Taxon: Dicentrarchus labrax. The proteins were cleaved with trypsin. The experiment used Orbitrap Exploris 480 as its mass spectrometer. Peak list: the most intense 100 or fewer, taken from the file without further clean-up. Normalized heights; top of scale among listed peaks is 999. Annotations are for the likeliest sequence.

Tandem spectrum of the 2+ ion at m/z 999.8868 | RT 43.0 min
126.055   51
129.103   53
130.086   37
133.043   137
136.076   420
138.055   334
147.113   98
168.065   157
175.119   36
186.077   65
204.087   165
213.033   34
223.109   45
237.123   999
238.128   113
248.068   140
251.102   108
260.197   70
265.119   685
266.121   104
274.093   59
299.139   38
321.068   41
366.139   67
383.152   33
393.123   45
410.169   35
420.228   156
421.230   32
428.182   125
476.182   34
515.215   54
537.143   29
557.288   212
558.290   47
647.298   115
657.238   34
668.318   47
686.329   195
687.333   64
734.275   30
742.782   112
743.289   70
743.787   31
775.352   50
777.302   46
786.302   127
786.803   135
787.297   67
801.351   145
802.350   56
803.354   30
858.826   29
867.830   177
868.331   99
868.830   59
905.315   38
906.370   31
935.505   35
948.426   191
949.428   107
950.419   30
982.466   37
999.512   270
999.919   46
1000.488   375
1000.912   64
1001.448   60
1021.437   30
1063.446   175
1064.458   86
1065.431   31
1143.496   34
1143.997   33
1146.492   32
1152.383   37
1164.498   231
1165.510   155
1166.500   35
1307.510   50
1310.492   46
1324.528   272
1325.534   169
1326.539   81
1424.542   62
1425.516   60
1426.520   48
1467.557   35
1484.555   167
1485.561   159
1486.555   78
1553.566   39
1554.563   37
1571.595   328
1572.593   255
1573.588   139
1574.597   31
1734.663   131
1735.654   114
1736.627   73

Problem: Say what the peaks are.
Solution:
y1 147.113
y2 260.197
y3 420.228
y4 557.288
y5 686.329
y6 801.351
y7 948.426
y8 1063.446
y9 1164.498
y10 1324.528
y11 1484.555
y11++ 742.782
y12 1571.595
y12++ 786.302
y13 1734.663
y13++ 867.830
b2 265.119
b3 428.182
b4 515.215
y1-H2O 129.103
y1-NH3 130.086
y5-H2O 668.318
y9-H2O 1146.492
y10-NH3 1307.510
y11-NH3++ 734.275
y12-H2O 1553.566
y12-H2O++ 777.302
y13-H2O++ 858.826
b3-H2O 410.169
b5-H2O 657.238
a2 237.123
YS-CO internal 223.109
SC[Carbamidomethyl] internal 248.068
YS internal 251.102
C[Carbamidomethyl]C[Carbamidomethyl] internal 321.068
C[Carbamidomethyl]C[Carbamidomethyl]TD internal 537.143
immonium C(cam) 133.043
immonium Y 136.076
a2 iso1 238.128
b2 iso1 266.121
y3 iso1 421.230
y4 iso1 558.290
y5 iso1 687.333
y11++ iso1 743.289
y11++ iso2 743.787
y12++ iso1 786.803
y6 iso1 802.350
y6 iso2 803.354
y13++ iso1 868.331
y13++ iso2 868.830
y7 iso1 949.428
y8 iso1 1064.458
y9 iso1 1165.510
y10 iso1 1325.534
y10 iso2 1326.539
y11 iso1 1485.561
y11 iso2 1486.555
y12-H2O iso1 1554.563
y12 iso1 1572.593
y12 iso2 1573.588
y12 iso3 1574.597
y13 iso1 1735.654

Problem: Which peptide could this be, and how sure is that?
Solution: TYYSC[Carbamidomethyl]C[Carbamidomethyl]TDFDEHC[Carbamidomethyl]LK (prob. 99%)

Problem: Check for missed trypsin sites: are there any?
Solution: The peptide contains none.

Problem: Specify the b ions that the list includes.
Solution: b2, b3 and b4.